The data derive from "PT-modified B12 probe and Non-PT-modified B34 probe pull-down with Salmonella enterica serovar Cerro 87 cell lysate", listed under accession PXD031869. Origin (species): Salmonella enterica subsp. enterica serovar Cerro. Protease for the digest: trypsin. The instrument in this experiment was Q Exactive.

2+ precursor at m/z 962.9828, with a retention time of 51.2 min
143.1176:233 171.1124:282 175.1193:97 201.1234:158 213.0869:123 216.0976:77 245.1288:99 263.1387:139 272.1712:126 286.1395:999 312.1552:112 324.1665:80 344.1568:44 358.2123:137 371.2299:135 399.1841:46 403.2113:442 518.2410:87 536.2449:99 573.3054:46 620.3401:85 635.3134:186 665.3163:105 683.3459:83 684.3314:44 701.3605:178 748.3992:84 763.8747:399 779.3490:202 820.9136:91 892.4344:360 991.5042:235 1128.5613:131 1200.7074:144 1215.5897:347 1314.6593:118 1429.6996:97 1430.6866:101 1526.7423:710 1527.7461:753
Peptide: GIDIPDVSHVINFDMPR [confident, 99%]
Mods: none
Elemental formula: C85H133N23O26S
Monoisotopic mass: 1923.9513 Da
Matched intensity: 78%
Bonds covered: 14 of 16
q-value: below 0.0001
Interpreted peaks: {"y1": 175.1193, "y2": 272.1712, "y3": 403.2113, "y4": 518.2410, "y6": 779.3490, "y7": 892.4344, "y8": 991.5042, "y9": 1128.5613, "y10": 1215.5897, "y11": 1314.6593, "y12": 1429.6996, "y13": 1526.7423, "y13(2+)": 763.8747, "b2": 171.1124, "b3": 286.1395, "a2": 143.1176, "int PD": 213.0869, "int PDV": 312.1552, "int VSH": 324.1665, "int PDVS": 399.1841, "int PDVSH": 536.2449, "int PDVSHV": 635.3134, "y13+i": 1527.7461}